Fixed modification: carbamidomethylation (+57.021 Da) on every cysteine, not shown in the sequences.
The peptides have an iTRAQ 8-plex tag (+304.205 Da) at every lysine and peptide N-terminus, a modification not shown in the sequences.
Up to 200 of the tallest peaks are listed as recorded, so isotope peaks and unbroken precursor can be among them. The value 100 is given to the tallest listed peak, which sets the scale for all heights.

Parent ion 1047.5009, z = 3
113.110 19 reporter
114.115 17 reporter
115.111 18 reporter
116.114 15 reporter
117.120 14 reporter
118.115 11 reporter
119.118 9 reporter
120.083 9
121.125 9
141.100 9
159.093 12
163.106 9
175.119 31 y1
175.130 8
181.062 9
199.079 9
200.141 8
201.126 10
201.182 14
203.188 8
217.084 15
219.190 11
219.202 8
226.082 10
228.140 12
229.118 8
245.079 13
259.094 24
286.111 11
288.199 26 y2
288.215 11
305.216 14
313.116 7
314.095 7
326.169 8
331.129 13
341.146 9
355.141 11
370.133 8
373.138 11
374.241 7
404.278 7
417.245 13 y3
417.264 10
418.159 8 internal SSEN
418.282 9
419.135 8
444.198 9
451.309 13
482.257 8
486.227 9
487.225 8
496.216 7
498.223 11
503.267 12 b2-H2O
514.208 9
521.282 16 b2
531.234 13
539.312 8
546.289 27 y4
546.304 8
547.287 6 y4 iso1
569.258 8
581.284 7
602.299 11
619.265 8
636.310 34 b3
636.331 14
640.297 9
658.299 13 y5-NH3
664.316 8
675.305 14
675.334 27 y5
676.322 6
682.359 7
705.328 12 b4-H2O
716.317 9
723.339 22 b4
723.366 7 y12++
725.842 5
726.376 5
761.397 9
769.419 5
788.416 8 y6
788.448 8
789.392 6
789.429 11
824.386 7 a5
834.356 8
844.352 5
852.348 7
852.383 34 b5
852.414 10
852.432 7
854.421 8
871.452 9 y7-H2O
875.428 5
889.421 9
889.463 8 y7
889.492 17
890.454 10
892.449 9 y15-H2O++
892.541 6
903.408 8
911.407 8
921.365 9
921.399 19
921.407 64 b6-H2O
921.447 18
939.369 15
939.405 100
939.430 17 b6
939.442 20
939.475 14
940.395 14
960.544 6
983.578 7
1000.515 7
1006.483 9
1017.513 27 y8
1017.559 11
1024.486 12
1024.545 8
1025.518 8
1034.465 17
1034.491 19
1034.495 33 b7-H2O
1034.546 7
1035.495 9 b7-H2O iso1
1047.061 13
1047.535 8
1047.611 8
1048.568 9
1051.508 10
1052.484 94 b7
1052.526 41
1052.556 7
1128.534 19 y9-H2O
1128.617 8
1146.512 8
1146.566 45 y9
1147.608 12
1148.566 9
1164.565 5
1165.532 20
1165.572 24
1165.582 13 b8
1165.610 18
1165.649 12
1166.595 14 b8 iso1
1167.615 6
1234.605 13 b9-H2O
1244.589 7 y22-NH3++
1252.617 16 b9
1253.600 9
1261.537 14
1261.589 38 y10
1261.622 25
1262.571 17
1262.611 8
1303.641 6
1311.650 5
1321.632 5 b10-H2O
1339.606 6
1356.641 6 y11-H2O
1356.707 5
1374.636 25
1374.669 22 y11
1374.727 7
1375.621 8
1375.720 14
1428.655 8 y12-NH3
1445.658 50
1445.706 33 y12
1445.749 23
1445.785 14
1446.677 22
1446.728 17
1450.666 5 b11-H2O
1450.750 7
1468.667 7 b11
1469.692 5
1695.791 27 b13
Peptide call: SEDSESILSSENIALDEQTLEEELR
Probability correct: 99%
Chemical formula: C123[13C]7H214N33[15N]O55
Intensity explained: 38%
Bonds covered: 21 of 24
Measured neutral mass: 3139.481 Da

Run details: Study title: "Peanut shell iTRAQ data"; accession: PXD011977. The biological source of the sample is Arachis hypogaea. Sample conditions: run type: fraction series; material: shell; extract: high-pH reversed-phase peptide fraction; itraq channels: mixed treatment conditions. enzyme=trypsin. The peptides were measured on TripleTOF 5600.